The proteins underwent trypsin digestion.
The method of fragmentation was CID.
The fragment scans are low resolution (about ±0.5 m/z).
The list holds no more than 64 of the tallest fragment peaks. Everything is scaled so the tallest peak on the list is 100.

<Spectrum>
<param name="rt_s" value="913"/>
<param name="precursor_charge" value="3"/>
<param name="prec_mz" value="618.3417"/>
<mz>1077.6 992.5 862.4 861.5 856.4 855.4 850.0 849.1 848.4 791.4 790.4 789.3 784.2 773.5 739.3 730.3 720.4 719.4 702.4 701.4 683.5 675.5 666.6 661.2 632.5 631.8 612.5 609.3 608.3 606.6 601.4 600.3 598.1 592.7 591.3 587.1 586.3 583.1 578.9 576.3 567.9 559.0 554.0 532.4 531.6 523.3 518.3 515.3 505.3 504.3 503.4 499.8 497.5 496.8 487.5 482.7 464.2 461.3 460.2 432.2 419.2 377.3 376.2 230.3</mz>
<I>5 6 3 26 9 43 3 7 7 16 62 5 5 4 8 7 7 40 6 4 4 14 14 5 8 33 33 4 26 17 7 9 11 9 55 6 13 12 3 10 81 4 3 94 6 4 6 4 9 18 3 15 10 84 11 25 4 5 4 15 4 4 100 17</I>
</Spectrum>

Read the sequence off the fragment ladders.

The precursor ion (m/z 618.3417, charge 3+) has a neutral mass of 1852.003 Da.

y ladder as read from the C-terminus, with water plus a proton (19.018) as the base:
y1 376.2: +357.2 = K(+229.16)
y2 504.3: +128.1 = Q
y3 591.3: +87.0 = S
y4 719.4: +128.1 = Q
y5 790.4: +71.0 = A
y6 861.5: +71.1 = A
Step from the last y ion to MH+: 991.5 = residues left unassigned

b series, read from the N-terminus, beginning at a proton (1.007):
b? 586.3: +585.3 = residues left unassigned
b? 784.2: +197.9 = possibly P + T, or V + V (order not shown)
b? 855.4: +71.2 = A
b? 992.5: +137.1 = H

Combined: [585.3 Da][197.9 Da]AHAAQSQK(+229.16). These steps give only the mass of each gap.

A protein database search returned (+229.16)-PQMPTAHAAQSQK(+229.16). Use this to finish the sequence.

585.3 Da is (+229.16)-PQM, whose residues add up to 585.315.
197.9 Da is PT, whose residues add up to 198.100.
Total: 1852.003 Da calculated, 1852.003 Da from the precursor.

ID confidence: firm, 99%
Peak annotations: 376.2 y1, 377.3 y1 iso1, 419.2 b6-H2O(2+), 496.8 b7(2+), 499.8 y7(2+), 504.3 y2, 523.3 b8-H2O(2+), 532.4 b8(2+), 567.9 b9(2+), 586.3 b3, 587.1 b3 iso1, 591.3 y3, 612.5 parent-H2O(3+), 631.8 b10(2+), 675.5 b11(2+), 701.4 y4-H2O, 702.4 y4-NH3, 719.4 y4, 720.4 y4 iso1, 739.3 b12(2+), 773.5 y5-NH3, 784.2 b5, 790.4 y5, 791.4 y5 iso1, 855.4 b6, 856.4 b6 iso1, 861.5 y6, 862.4 y6 iso1, 992.5 b7